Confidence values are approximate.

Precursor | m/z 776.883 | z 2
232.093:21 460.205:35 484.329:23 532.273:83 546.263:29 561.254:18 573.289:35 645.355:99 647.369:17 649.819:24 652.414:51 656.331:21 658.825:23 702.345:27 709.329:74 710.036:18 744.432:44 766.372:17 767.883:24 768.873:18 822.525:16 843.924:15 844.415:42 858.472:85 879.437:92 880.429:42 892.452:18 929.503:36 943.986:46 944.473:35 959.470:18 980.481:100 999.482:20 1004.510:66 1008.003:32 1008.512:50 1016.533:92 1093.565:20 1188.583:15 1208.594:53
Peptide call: SGSIDLTGLYNQER
Estimated confidence: 99%
Modifications: none
Molecular formula: C65H105N19O25
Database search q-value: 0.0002
Protein match: S-adenosylmethionine synthase (NEF87_002542, A0ABY6HTQ9)
Position in protein: 139-152
Neutral mass: 1551.751 Da
Residues whose order the peaks leave open: S1-S3, G8-L9, N11-R14
Identified fragments:
- 232.093: b3
- 460.205: b5
- 546.263: y4
- 573.289: b6
- 656.331: b7-18
- 709.329: y5
- 767.883: parent-18^2
- 879.437: y7
- 980.481: y8
- 1093.565: y9
- 1208.594: y10

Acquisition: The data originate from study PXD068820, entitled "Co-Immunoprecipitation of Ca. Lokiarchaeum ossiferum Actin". Origin (species): Candidatus Lokiarchaeum ossiferum. Recorded for this sample: material: formaldehyde-crosslinked cell lysate; treatment: IgG beads (control); extract: immunoprecipitation, on-bead digest. For digestion, trypsin was used. The instrument was timsTOF HT.